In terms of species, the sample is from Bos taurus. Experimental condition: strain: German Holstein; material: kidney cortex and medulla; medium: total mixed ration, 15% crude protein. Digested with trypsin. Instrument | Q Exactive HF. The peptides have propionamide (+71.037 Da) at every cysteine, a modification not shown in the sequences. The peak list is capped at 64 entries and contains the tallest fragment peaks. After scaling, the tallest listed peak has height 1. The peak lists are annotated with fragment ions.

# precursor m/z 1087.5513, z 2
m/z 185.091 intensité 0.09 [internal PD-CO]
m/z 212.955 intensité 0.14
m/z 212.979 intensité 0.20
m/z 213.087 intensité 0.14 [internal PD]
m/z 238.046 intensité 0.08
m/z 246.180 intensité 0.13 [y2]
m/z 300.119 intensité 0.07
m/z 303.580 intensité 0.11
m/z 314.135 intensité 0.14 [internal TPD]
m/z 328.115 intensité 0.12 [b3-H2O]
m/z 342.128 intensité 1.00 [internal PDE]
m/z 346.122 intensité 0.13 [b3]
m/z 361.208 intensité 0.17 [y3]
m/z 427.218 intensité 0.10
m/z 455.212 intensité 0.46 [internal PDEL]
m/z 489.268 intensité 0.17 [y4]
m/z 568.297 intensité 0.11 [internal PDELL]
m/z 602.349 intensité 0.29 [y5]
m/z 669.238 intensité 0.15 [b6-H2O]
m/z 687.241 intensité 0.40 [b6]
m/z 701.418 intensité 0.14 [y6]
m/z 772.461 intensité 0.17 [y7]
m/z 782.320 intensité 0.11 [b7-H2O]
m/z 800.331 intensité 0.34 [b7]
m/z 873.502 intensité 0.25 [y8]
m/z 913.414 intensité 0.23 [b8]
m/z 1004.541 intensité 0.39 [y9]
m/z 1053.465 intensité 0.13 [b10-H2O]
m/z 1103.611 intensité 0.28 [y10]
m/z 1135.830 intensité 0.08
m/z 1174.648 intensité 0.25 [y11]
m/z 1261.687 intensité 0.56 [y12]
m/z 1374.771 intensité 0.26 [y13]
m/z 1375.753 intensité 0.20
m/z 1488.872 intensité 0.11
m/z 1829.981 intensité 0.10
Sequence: (fo)-DTTPDELLSAVMTAVLQDVK, probability 75%
Measured neutral mass: 2173.088 Da